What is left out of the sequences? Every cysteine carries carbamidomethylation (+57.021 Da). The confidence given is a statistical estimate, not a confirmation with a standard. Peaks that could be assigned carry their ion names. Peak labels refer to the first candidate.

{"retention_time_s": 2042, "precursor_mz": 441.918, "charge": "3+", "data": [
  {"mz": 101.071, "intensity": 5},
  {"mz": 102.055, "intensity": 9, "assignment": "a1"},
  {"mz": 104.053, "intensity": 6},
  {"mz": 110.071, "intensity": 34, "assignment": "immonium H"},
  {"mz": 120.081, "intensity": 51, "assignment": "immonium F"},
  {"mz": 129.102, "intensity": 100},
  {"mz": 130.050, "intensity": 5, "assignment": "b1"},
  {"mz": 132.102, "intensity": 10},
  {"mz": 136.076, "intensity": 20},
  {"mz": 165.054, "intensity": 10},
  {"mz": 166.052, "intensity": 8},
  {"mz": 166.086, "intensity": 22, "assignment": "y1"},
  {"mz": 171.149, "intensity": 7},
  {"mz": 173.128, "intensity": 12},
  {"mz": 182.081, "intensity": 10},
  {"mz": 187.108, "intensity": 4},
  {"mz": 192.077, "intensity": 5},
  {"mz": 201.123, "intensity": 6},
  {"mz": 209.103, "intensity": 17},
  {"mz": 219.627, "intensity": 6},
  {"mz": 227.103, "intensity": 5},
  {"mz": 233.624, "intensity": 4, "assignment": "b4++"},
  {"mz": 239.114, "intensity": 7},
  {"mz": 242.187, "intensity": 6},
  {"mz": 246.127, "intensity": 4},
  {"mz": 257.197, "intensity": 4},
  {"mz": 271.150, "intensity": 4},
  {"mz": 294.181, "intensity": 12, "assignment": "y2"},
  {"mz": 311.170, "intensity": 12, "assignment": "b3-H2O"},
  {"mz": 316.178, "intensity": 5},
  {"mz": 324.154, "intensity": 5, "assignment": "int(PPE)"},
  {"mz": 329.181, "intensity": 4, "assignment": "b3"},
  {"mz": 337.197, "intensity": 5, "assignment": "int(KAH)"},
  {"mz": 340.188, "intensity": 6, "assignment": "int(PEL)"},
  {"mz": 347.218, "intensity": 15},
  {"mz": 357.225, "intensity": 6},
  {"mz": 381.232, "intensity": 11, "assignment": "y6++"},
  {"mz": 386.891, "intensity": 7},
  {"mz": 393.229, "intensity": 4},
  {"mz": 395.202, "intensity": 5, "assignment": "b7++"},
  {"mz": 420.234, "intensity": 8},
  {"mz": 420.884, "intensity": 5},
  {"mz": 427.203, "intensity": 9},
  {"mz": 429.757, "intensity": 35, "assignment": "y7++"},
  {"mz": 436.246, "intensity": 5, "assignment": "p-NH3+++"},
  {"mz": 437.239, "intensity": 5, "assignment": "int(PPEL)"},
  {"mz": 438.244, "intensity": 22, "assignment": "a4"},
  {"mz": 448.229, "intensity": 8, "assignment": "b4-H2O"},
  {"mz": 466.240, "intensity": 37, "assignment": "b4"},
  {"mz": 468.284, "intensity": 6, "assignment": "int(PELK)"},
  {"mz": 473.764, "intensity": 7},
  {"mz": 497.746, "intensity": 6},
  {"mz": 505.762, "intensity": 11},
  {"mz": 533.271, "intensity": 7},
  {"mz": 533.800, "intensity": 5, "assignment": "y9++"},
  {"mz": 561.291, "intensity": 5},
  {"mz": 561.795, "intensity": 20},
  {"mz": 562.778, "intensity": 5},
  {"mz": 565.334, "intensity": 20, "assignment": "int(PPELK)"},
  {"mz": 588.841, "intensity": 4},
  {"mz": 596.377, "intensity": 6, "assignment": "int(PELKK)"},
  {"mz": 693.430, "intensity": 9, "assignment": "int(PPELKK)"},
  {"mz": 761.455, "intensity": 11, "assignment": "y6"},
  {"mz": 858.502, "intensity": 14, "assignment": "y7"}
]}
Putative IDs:
1. [Acetyl]-SKAHPPELKKF: very high
Modifications: acetylation on the N-terminus
Elemental formula: C62H98N16O16
Calculated mass: 1322.7347 Da
Observed mass: 1322.732 Da

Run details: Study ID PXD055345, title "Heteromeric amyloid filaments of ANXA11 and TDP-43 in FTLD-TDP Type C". The sample was taken from Homo sapiens. Sample conditions: material: prefrontal cortex, sarkosyl-insoluble filament extract; clinical group: FTLD-TDP type C; extract: sarkosyl-insoluble, chymotrypsin digest; fraction: 3. The digest was prepared with chymotrypsin. Acquisition: HCD on Q Exactive Plus.